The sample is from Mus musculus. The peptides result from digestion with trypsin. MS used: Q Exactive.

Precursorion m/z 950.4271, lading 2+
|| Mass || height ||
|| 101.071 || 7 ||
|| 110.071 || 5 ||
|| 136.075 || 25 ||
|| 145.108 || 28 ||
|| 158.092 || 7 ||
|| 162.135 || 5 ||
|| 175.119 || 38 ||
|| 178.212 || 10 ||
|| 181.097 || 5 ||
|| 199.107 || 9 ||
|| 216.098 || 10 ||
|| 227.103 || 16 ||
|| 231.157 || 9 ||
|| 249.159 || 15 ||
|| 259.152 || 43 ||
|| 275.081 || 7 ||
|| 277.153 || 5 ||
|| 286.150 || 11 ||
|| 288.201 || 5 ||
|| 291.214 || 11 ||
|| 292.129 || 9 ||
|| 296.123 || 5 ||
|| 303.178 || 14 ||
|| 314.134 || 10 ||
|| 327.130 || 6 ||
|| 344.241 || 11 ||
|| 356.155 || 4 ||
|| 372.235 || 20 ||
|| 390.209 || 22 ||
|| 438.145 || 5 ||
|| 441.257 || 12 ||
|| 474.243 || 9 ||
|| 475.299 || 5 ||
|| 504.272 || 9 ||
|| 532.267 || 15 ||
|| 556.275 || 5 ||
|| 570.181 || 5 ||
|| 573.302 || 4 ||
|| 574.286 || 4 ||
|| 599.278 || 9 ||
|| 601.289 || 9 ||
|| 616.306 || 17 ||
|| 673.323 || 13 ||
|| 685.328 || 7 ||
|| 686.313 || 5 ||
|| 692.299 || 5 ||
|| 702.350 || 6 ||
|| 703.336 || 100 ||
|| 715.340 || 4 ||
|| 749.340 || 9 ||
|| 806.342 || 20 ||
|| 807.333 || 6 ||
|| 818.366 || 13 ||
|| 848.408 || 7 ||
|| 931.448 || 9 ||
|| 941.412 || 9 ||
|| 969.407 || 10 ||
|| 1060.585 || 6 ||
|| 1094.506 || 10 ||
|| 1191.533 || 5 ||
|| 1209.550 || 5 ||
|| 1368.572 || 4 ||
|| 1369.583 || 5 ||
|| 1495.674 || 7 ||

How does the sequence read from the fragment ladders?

The precursor m/z of 950.4271 at charge 2+ translates to a neutral mass of 1898.840 Da.

y fragments, read from the C-terminus, starting with one water and one proton (19.018):
y1 175.119: +156.101 = R
y2 303.178: +128.059 = Q
y3 390.209: +87.031 = S
y5 616.306: +226.097 = possibly E + P (order not shown)
y6 703.336: +87.030 = S
y7 818.366: +115.030 = D
y8 931.448: +113.082 = L/I
y9 1094.506: +163.058 = Y
y11 1368.572: +274.066 = possibly C(+57.02) + N (order not shown)
MH+ minus the last y ion: 531.27 = a stretch that the mass alone does not identify

b ladder as read from the N-terminus, with a proton (1.007) as the base:
b1 259.152: +258.145 = N with the terminal +144.10
b2 372.235: +113.083 = L/I
b3 532.267: +160.032 = C(+57.02)
b4 692.299: +160.032 = C(+57.02)
b5 806.342: +114.043 = N
b6 969.407: +163.065 = Y

That gives [iTRAQ4plex]-NLC[Carbamidomethyl]C[Carbamidomethyl]NYLDS[gap 226.097]SQR; these steps do not settle the rest. L = Leu or Ile.

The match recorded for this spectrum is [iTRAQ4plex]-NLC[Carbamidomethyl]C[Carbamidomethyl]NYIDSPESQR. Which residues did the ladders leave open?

226.097 = PE (calculated 226.095)
Whole peptide: calculated 1898.837 Da, measured 1898.840.

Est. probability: 0.99
Peak identities:
703.34: y6
259.15: b1
175.12: y1
145.11: cleaved tag
136.08: immonium Y
390.21: y3
806.34: b5
372.24: b2
616.31: y5
227.10: internal-PE
532.27: b3
249.16: internal-YI-CO
303.18: y2
818.37: y7
286.15: y2-NH3
344.24: a2
969.41: b6
1094.51: y9
314.13: internal-SPE
216.10: internal-SQ
941.41: precursor-H2O++
231.16: a1
199.11: internal-PE-CO
931.45: y8
599.28: y5-NH3
504.27: a3
685.33: y6-H2O
101.07: immonium Q
275.08: internal-C[Carbamidomethyl]N
158.09: y1-NH3
686.31: y6-NH3
296.12: internal-SPE-H2O
1191.53: y10-NH3
1369.58: y11 M+1
692.30: b4
438.15: internal-C[Carbamidomethyl]NY
277.15: internal-YI
1368.57: y11